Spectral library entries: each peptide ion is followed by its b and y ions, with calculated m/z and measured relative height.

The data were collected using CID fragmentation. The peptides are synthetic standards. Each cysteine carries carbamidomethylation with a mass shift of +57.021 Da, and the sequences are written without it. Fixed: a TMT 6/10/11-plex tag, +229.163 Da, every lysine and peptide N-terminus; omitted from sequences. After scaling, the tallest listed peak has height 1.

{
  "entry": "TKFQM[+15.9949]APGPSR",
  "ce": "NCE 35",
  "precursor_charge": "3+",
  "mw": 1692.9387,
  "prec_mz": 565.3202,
  "mz": [175.119, 257.143, 331.218, 344.742, 359.204, 416.225, 418.276, 482.305, 513.278, 555.823, 584.315, 591.341, 639.868, 668.378, 682.371, 688.476, 731.350, 760.421, 835.544, 859.409, 963.603, 1006.477, 1181.675],
  "intensity": [0.14, 0.03, 0.20, 0.23, 0.04, 0.05, 0.27, 0.72, 0.77, 0.27, 0.26, 1.00, 0.07, 0.50, 0.23, 0.04, 0.12, 0.66, 0.03, 0.04, 0.04, 0.04, 0.03],
  "annotation": ["y(1)+", "y(5)++", "b(1)+", "b(2)++", "y(3)+", "y(4)+", "b(3)++", "b(4)++", "y(5)+", "b(5)++", "y(6)+", "b(6)++", "b(7)++", "b(8)++", "y(10)++", "b(2)+", "y(7)+", "b(10)++", "b(3)+", "y(8)+", "b(4)+", "y(9)+", "b(6)+"]
}

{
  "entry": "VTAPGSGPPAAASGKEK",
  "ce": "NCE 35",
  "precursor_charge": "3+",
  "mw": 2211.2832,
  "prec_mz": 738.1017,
  "mz": [329.239, 376.276, 430.286, 431.792, 460.302, 501.323, 503.818, 505.318, 539.337, 574.856, 655.398, 658.901, 707.427, 742.430, 779.454, 799.451, 807.964, 854.493, 856.491, 862.576, 892.009, 919.015, 919.598, 942.533, 1006.630, 1064.594, 1077.667, 1135.631, 1148.704, 1206.668, 1219.741, 1316.794, 1413.847, 1557.900],
  "intensity": [0.10, 0.06, 0.13, 0.03, 0.02, 0.24, 0.06, 0.04, 0.05, 0.05, 0.03, 0.04, 0.15, 0.02, 0.04, 0.14, 0.07, 0.04, 1.00, 0.02, 0.14, 0.06, 0.12, 0.24, 0.11, 0.01, 0.09, 0.02, 0.05, 0.01, 0.02, 0.05, 0.01, 0.01],
  "annotation": ["b(1)+", "y(1)+", "b(2)+", "y(3)++", "y(4)++", "b(3)+", "y(5)++", "y(2)+", "y(6)++", "y(7)++", "b(5)+", "y(9)++", "y(10)++", "b(6)+", "y(12)++", "b(7)+", "y(13)++", "b(15)++", "y(14)++", "y(3)+", "y(15)++", "b(16)++", "y(4)+", "y(16)++", "y(5)+", "b(10)+", "y(6)+", "b(11)+", "y(7)+", "b(12)+", "y(8)+", "y(9)+", "y(10)+", "y(12)+"]
}

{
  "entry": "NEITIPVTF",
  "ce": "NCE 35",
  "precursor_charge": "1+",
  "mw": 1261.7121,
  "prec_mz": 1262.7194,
  "mz": [473.256, 586.340, 687.387, 800.472, 897.524, 996.593, 1097.640],
  "intensity": [0.15, 0.19, 0.44, 1.00, 0.03, 0.17, 0.12],
  "annotation": ["b(2)+", "b(3)+", "b(4)+", "b(5)+", "b(6)+", "b(7)+", "b(8)+"]
}

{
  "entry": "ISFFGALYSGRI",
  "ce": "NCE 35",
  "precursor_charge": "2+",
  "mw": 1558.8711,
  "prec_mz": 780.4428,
  "mz": [343.254, 345.224, 430.286, 577.355, 595.320, 609.319, 708.404, 714.896, 724.423, 836.462, 852.482, 965.566, 983.531, 1128.629, 1130.599, 1215.661, 1217.631],
  "intensity": [0.05, 0.10, 0.03, 0.04, 0.03, 0.01, 0.05, 0.25, 1.00, 0.04, 0.05, 0.06, 0.04, 0.03, 0.03, 0.11, 0.11],
  "annotation": ["b(1)+", "y(3)+", "b(2)+", "b(3)+", "y(5)+", "y(11)++", "y(6)+", "b(11)++", "b(4)+", "y(8)+", "b(6)+", "b(7)+", "y(9)+", "b(8)+", "y(10)+", "b(9)+", "y(11)+"]
}

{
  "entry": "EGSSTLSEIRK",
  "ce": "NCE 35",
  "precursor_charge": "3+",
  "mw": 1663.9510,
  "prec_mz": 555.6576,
  "mz": [266.692, 323.234, 359.213, 376.276, 387.755, 416.234, 431.271, 487.813, 503.266, 532.377, 538.337, 581.853, 590.298, 625.369, 645.461, 653.880, 691.346, 774.503, 804.430, 861.536, 891.462, 1020.505, 1133.589],
  "intensity": [0.01, 1.00, 0.11, 0.38, 0.03, 0.04, 0.04, 0.08, 0.07, 0.06, 0.13, 0.04, 0.08, 0.06, 0.24, 0.96, 0.17, 0.01, 0.11, 0.01, 0.06, 0.37, 0.01],
  "annotation": ["y(2)++", "y(3)++", "b(1)+", "y(1)+", "y(4)++", "b(2)+", "y(5)++", "y(6)++", "b(3)+", "y(2)+", "y(7)++", "y(8)++", "b(4)+", "y(9)++", "y(3)+", "y(10)++", "b(5)+", "y(4)+", "b(6)+", "y(5)+", "b(7)+", "b(8)+", "b(9)+"]
}

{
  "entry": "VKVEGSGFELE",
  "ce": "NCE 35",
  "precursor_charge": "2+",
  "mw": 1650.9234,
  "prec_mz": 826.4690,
  "mz": [329.239, 486.318, 529.834, 558.345, 631.879, 686.497, 696.400, 738.330, 752.942, 785.565, 914.608, 971.629, 1058.661, 1115.682, 1262.751, 1323.699, 1391.793],
  "intensity": [0.01, 0.01, 0.03, 0.08, 0.17, 0.03, 1.00, 0.01, 0.49, 0.03, 0.06, 0.01, 0.01, 0.02, 0.02, 0.02, 0.02],
  "annotation": ["b(1)+", "b(5)++", "b(6)++", "b(7)++", "b(8)++", "b(2)+", "b(9)++", "y(7)+", "b(10)++", "b(3)+", "b(4)+", "b(5)+", "b(6)+", "b(7)+", "b(8)+", "y(10)+", "b(9)+"]
}

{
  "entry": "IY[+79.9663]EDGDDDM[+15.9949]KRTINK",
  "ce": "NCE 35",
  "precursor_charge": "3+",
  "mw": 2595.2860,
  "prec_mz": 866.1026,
  "mz": [343.254, 376.276, 430.779, 490.319, 586.284, 603.403, 609.408, 682.926, 704.450, 715.327, 740.440, 797.953, 830.353, 855.466, 860.552, 883.977, 887.375, 941.491, 946.929, 997.453, 1002.402, 1006.012, 1053.995, 1111.016, 1117.429, 1127.527, 1217.809, 1232.456, 1364.845],
  "intensity": [0.06, 0.09, 0.02, 0.05, 0.03, 0.06, 0.04, 0.65, 0.12, 0.09, 0.63, 0.74, 1.00, 0.09, 0.01, 0.99, 0.03, 0.06, 0.02, 0.05, 0.36, 0.02, 0.04, 0.03, 0.27, 0.06, 0.01, 0.25, 0.01],
  "annotation": ["b(1)+", "y(1)+", "y(5)++", "y(2)+", "b(2)+", "y(3)+", "y(6)++", "y(7)++", "y(4)+", "b(3)+", "y(8)++", "y(9)++", "b(4)+", "y(10)++", "y(5)+", "y(11)++", "b(5)+", "y(12)++", "b(11)++", "b(12)++", "b(6)+", "y(13)++", "b(13)++", "b(14)++", "b(7)+", "y(14)++", "y(6)+", "b(8)+", "y(7)+"]
}

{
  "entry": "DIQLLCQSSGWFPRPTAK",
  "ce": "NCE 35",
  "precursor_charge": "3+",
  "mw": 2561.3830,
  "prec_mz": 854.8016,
  "mz": [345.197, 376.276, 447.313, 449.787, 458.281, 523.321, 586.340, 616.361, 644.872, 645.413, 688.388, 699.424, 731.904, 795.933, 801.514, 812.508, 875.948, 898.567, 932.490, 959.496, 972.539, 989.033, 1045.636, 1053.062, 1058.546, 1094.065, 1100.597, 1109.604, 1187.629, 1231.715, 1274.661, 1288.736, 1331.683, 1375.768, 1462.800, 1517.762, 1590.859, 1664.830],
  "intensity": [0.55, 0.29, 0.10, 0.19, 0.26, 0.23, 0.58, 0.16, 0.06, 0.68, 0.19, 0.58, 0.23, 0.32, 0.26, 0.87, 1.00, 0.29, 0.81, 0.35, 0.13, 0.87, 0.39, 0.48, 0.06, 0.23, 0.16, 0.97, 0.13, 0.06, 0.03, 0.06, 0.16, 0.06, 0.10, 0.10, 0.03, 0.13],
  "annotation": ["b(1)+", "y(1)+", "y(2)+", "y(6)++", "b(2)+", "y(7)++", "b(3)+", "y(8)++", "y(9)++", "y(4)+", "y(10)++", "b(4)+", "y(11)++", "y(12)++", "y(5)+", "b(5)+", "y(13)++", "y(6)+", "y(14)++", "b(14)++", "b(6)+", "y(15)++", "y(7)+", "y(16)++", "b(16)++", "b(17)++", "b(7)+", "y(17)++", "b(8)+", "y(8)+", "b(9)+", "y(9)+", "b(10)+", "y(10)+", "y(11)+", "b(11)+", "y(12)+", "b(12)+"]
}

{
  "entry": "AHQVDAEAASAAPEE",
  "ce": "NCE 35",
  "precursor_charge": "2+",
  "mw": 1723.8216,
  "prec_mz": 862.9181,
  "mz": [374.156, 438.266, 445.193, 490.754, 516.230, 526.272, 561.791, 603.262, 605.307, 640.825, 665.393, 674.299, 676.344, 724.870, 745.336, 780.420, 789.391, 851.457, 945.416, 980.500, 1051.537, 1122.574, 1209.606, 1280.643, 1351.680],
  "intensity": [0.51, 0.02, 0.13, 0.06, 0.02, 0.17, 0.27, 0.03, 0.08, 0.08, 0.03, 0.03, 0.38, 0.01, 0.02, 0.07, 0.08, 0.02, 0.03, 0.07, 0.08, 0.18, 0.07, 0.18, 1.00],
  "annotation": ["y(3)+", "b(2)+", "y(4)+", "b(7)++", "y(5)+", "b(8)++", "b(9)++", "y(6)+", "b(10)++", "b(11)++", "b(4)+", "y(7)+", "b(12)++", "b(13)++", "y(8)+", "b(5)+", "b(14)++", "b(6)+", "y(10)+", "b(7)+", "b(8)+", "b(9)+", "b(10)+", "b(11)+", "b(12)+"]
}

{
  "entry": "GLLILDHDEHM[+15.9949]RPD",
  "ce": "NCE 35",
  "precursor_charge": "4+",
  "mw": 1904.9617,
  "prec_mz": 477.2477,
  "mz": [231.098, 351.479, 387.199, 389.821, 400.276, 458.185, 465.210, 496.311, 502.905, 507.264, 513.360, 526.714, 534.234, 540.600, 553.824, 559.298, 584.228, 591.649, 618.345, 626.444, 640.770, 697.312, 739.528, 800.336, 854.555, 915.362],
  "intensity": [0.02, 0.13, 0.02, 0.03, 0.31, 0.08, 0.16, 0.02, 0.02, 0.03, 0.62, 0.18, 0.05, 0.01, 0.73, 0.04, 0.53, 0.02, 0.05, 0.33, 1.00, 0.18, 0.02, 0.01, 0.04, 0.01],
  "annotation": ["y(2)+", "y(8)+++", "y(3)+", "y(9)+++", "b(2)+", "y(7)++", "y(11)+++", "b(7)++", "y(12)+++", "b(11)+++", "b(3)+", "y(8)++", "y(4)+", "y(13)+++", "b(8)++", "b(12)+++", "y(9)++", "b(13)+++", "b(9)++", "b(4)+", "y(10)++", "y(11)++", "b(5)+", "y(6)+", "b(6)+", "y(7)+"]
}